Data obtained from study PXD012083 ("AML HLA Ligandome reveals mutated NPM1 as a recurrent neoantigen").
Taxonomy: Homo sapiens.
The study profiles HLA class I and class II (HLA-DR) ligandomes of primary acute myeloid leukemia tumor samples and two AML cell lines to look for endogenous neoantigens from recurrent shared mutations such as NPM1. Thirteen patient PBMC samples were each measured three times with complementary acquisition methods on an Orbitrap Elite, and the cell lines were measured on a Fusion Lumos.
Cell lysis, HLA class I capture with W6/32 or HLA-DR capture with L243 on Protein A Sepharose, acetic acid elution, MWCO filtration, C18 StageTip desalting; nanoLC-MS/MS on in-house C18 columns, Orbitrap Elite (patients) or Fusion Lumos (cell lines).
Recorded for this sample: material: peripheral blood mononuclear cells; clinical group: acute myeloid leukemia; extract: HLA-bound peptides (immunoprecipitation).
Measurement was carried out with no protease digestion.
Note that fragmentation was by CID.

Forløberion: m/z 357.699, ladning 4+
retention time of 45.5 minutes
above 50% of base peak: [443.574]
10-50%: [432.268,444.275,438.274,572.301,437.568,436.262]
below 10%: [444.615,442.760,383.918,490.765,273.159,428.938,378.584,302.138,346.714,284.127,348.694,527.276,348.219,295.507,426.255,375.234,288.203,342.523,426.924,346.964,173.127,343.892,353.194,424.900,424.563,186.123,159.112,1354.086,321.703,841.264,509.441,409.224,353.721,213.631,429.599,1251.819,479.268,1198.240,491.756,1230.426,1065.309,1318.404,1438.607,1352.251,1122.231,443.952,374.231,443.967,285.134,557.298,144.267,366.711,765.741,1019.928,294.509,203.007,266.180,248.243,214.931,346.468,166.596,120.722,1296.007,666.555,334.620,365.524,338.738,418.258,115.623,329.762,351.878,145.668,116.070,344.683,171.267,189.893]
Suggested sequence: VGKYGTRYGASLR
Confidence: 99%
Also possible: -
Mods: none
Theoretical neutral mass: 1426.7681 Da
Residues the ladder does not order: G5-G9, L12-R13
Labelled peaks: 288.20 is y2+, 375.23 is y3+, 490.77 is y9++, 572.30 is y10++, 424.56 is y11+++, 443.57 is y12+++, 491.76 is b9++, 527.28 is b10++, 353.19 is parent-H2O++++, 424.90 is y11+++ isotope